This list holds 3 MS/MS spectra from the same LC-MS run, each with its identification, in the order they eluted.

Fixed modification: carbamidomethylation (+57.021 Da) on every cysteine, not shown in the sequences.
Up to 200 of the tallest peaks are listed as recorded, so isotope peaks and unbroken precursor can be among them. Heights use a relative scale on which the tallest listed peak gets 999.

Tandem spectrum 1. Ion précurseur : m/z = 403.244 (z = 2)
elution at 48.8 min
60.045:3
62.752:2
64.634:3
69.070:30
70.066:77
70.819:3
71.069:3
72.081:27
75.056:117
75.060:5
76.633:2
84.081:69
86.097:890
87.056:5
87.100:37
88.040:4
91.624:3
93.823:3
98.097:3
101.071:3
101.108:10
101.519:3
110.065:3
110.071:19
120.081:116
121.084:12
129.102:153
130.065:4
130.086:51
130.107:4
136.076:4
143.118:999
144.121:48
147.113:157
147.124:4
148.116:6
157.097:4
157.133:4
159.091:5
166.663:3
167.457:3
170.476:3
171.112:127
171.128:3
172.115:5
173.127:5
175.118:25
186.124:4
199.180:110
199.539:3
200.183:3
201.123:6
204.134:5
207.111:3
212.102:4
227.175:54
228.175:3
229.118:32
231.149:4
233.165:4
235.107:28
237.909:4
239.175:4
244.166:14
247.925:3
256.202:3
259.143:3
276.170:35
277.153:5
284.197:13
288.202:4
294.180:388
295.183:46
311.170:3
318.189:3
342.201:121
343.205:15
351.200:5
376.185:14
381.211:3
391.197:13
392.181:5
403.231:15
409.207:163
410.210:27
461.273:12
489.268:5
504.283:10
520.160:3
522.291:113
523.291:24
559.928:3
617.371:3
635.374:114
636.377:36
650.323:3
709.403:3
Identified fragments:
143.118,a2
86.097,immonium L/I
294.180,y2
409.207,y3
147.113,y1
129.102,y1-H2O
171.112,b2
342.201,internal IID
120.081,immonium F
635.374,y5
522.291,y4
199.180,internal II-CO
84.081,immonium K-NH3
227.175,internal II
130.086,y1-NH3
144.121,a2 13C
295.183,y2 13C
87.100,immonium L/I 13C
636.377,y5 13C
276.170,y2-H2O
229.118,internal ID
410.210,y3 13C
523.291,y4 13C
343.205,internal IID 13C
376.185,internal IDF
391.197,y3-H2O
284.197,b3
121.084,immonium F 13C
504.283,y4-H2O
101.108,immonium K
201.123,internal ID-CO
148.116,y1 13C
172.115,b2 13C
392.181,y3-NH3
489.268,internal IIDF
277.153,y2-NH3
130.107,y1-H2O 13C
88.040,immonium D
318.189,y5^2+
200.183,internal II-CO 13C
228.175,internal II 13C
256.202,a3
Possible sequences:
#1 GIIIDFK 99%
Intensity explained: 89%

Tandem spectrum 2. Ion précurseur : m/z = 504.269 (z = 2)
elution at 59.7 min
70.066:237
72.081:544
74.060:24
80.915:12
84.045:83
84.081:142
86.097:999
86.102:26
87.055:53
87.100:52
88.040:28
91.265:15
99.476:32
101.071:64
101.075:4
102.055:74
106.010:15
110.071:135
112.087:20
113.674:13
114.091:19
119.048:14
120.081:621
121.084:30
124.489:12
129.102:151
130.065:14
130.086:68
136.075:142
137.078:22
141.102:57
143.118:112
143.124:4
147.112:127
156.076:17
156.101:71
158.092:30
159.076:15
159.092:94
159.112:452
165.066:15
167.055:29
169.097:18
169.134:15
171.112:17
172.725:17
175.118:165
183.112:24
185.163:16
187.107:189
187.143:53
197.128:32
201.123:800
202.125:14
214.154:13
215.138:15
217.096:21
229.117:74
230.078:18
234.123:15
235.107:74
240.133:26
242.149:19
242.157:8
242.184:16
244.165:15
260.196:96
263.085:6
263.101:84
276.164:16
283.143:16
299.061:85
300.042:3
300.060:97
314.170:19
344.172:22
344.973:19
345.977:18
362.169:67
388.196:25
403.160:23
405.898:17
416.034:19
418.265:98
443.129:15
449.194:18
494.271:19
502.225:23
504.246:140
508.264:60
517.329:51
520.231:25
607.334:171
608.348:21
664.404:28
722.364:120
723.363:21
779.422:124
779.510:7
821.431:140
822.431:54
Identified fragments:
120.081,immonium F
72.081,immonium V
159.112,a2
187.107,b2
607.334,y4
175.118,y1
821.431,y6
722.364,y5
159.092,immonium W
362.169,internal DVF
508.264,y3
822.431,y6 13C
121.084,immonium F 13C
158.092,y1-NH3
88.040,immonium D
344.172,y2-NH3
723.363,y5 13C
112.087,immonium R-NH3
314.170,internal VVD
169.097,b2-H2O
Possible sequences:
#1 SVVDVFWR 98%
Intensity explained: 35%

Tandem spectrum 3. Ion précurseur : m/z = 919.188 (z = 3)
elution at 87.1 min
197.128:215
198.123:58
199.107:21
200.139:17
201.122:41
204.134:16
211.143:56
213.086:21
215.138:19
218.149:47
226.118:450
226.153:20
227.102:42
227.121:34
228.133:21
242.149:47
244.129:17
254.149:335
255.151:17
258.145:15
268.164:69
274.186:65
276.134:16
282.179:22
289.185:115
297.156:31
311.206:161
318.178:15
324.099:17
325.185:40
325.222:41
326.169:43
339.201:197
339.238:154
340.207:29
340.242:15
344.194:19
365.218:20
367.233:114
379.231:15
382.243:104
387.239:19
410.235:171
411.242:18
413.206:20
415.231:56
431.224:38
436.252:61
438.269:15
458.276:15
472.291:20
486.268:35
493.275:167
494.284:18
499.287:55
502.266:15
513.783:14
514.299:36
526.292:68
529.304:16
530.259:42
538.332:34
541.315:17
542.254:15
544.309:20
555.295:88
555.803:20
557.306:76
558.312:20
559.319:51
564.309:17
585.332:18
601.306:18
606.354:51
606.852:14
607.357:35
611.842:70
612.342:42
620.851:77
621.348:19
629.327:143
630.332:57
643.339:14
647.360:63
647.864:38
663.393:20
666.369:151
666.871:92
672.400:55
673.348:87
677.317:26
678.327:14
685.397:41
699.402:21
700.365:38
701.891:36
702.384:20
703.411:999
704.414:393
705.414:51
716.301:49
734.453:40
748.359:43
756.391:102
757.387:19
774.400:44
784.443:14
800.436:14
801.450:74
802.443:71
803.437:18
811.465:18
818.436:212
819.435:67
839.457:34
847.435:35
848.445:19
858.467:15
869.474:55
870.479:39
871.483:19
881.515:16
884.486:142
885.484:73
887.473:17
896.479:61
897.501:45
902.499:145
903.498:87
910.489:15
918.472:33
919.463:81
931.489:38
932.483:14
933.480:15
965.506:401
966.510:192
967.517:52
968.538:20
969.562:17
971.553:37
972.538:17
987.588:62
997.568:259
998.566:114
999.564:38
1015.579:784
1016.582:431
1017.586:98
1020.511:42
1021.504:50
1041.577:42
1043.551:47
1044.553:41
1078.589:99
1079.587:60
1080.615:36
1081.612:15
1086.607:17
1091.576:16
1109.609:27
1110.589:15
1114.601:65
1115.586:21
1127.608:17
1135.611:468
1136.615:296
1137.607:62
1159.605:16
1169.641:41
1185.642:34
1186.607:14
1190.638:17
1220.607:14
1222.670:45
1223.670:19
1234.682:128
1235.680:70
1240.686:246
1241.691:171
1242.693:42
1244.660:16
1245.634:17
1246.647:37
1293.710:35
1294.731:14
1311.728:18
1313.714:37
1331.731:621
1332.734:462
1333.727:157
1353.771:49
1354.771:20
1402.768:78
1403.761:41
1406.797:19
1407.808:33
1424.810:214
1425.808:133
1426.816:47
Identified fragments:
703.411,y7
1015.579,b9
1331.731,y13
1135.611,y11
1332.734,y13 13C
226.118,internal PGA
1016.582,b9 13C
965.506,y9
704.414,y7 13C
254.149,internal PVG
1136.615,y11 13C
997.568,b9-H2O
1240.686,b12
197.128,internal PV
1424.810,b14
818.436,y8
339.201,internal IPGA
966.510,y9 13C
1241.691,b12 13C
410.235,internal PGALA
493.275,y5
1333.727,y13 13C2
666.369,y13^2+
902.499,b8
629.327,internal PVGIFD
884.486,b8-H2O
1425.808,b14 13C
1234.682,y12
289.185,y3
998.566,b9-H2O 13C
367.233,internal PVGI
1078.589,y10
1017.586,b9 13C2
666.871,y13^2+ 13C
903.498,b8 13C
1402.768,y14
620.851,b12^2+
557.306,internal PLGFAA
801.450,b7
885.484,b8-H2O 13C
1235.680,y12 13C
611.842,b12-H2O^2+
268.164,internal IPG
819.435,y8 13C
987.588,a9
436.252,y4
1079.587,y10 13C
630.332,internal PVGIFD 13C
415.231,internal PLGF
211.143,internal IP
499.287,b9-H2O^2+
672.400,b6
967.517,y9 13C2
705.414,y7 13C2
606.354,y6
559.319,b5
1353.771,b13
218.149,y2
242.149,internal GAL
1426.816,b14 13C2
1222.670,b12-H2O
326.169,internal DPL
1242.693,b12 13C2
612.342,b12-H2O^2+ 13C
325.222,b3
1403.761,y14 13C
201.122,y2-NH3
325.185,internal APVG
999.564,b9-H2O 13C2
431.224,internal PVFS
1313.714,y13-H2O
701.891,y14^2+
514.299,internal PVGIF
607.357,y6 13C
486.268,internal PLGFA
227.121,internal PGA 13C
340.207,internal IPGA 13C
282.179,internal LAP
228.133,b4-NH3^2+
213.086,internal DP
544.309,internal PVFSI
1354.771,b13 13C
472.291,b4
558.312,internal PLGFAA 13C
226.153,b2
215.138,internal TI
344.194,internal PVF
1223.670,b12-H2O 13C
1406.797,b14-H2O
621.348,b12^2+ 13C
585.332,b11^2+
411.242,internal PGALA 13C
541.315,b5-H2O
969.562,b19^2+
200.139,y2-H2O
255.151,internal PVG 13C
276.134,internal GFA
318.178,internal GIF
Possible sequences:
#1 KPVFSIETIPGALAPVGIFDPLGFAAK 99%
Intensity explained: 78%

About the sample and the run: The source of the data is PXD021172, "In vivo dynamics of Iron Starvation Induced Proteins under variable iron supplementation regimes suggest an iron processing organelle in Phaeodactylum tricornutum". The specimen is from Phaeodactylum tricornutum. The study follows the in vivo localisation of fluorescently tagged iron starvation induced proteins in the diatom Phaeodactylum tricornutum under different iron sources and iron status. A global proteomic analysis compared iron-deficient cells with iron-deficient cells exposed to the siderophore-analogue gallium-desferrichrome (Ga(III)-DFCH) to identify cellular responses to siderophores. Sample conditions: material: cells. Peptides were generated by digestion with trypsin. Instrument used: Q Exactive Plus.